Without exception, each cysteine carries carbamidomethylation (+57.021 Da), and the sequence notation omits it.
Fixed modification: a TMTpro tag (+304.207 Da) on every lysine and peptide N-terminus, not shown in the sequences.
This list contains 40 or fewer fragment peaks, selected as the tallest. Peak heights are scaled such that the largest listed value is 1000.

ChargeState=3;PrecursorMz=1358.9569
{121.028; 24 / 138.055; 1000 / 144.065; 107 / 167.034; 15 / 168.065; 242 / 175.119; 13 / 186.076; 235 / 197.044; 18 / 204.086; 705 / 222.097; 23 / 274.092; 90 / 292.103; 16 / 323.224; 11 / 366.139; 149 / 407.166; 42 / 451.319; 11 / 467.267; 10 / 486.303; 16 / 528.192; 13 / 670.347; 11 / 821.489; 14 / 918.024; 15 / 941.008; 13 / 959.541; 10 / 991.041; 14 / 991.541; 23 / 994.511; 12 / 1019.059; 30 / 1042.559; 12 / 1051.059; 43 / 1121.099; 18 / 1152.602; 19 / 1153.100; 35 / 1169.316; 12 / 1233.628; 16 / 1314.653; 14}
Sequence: M(ox)IENGSLSFLPTLR, glycosylated (about 2175 Da of glycan, composition uncertain), taking the precursor as the M+2 isotope peak
Chance of being right: 0.90
Neutral mass: 4073.849 Da
Peak assignments: ox HexNAc fragment at 138.055, ox HexNAc fragment at 144.065, ox HexNAc-2H2O at 168.065, y1 at 175.119, ox HexNAc-H2O at 186.076, ox HexNAc at 204.086, ox HexHexNAc at 366.139, y4 at 486.303, ox Hex2HexNAc at 528.192, Y1++ at 1051.059, b8 at 1152.602, Y3++ at 1233.628, Y4++ at 1314.653

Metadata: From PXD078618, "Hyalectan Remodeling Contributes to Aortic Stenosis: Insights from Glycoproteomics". Taxon: Homo sapiens. Conditions of this sample: material: aortic valve leaflet; extract: guanidine HCl extract, glycopeptide enriched (HILIC-Z); multiplexed groups: control valve, noncalcified and calcified regions of diseased valve, pooled reference. Digestion of the proteins employed trypsin. The mass spectrometer used was Orbitrap Ascend, with HCD as the fragmentation method.